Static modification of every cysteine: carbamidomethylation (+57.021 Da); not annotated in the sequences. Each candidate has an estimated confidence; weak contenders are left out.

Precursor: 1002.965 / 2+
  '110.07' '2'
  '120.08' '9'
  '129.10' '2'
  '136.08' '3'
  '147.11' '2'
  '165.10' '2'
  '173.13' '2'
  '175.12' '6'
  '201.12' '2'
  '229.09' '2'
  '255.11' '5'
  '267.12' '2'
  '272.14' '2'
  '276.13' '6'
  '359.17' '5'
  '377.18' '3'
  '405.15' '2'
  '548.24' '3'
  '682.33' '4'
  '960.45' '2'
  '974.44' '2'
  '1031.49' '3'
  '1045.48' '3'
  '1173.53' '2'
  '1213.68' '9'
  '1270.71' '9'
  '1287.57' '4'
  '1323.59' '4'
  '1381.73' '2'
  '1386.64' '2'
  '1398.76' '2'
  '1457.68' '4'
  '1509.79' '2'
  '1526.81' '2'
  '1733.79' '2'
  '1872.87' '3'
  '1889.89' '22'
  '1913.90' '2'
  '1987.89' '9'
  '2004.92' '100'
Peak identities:
175.12: y1
682.33: y5
974.44: y7
1045.48: y8
1173.53: y9
1287.57: y10
1386.64: y11
1457.68: y12
1733.79: y14
1889.89: y15
272.14: b2
548.24: b4
960.45: b8
1031.49: b9
1323.59: b11
405.15: y3-NH3
1872.87: y15-NH3
255.11: b2-NH3
2004.92: p
120.08: immonium F
136.08: immonium Y
Plausible peptides:
1. DRFEAVNQAYEFLCSR [very strong, 99%]
Molecular formula: C87H129N25O28S
Bonds covered: 10 of 15
Neutral mass: 2003.915 Da
Order taken from the database: F3-E4, Y10-E11, F12-S15

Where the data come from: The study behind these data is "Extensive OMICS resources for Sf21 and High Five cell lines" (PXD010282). Species listed for the study: Spodoptera frugiperda and Trichoplusia ni. Sample details: strain: Sf21; material: cells; extract: tryptic peptides, high pH reversed-phase prefractionated; method: MaxQuant Andromeda peak list, HCD FTMS. The protein sample was treated with trypsin for digestion. Multiply charged fragments may be listed at their singly charged m/z, since the data were charge-deconvoluted.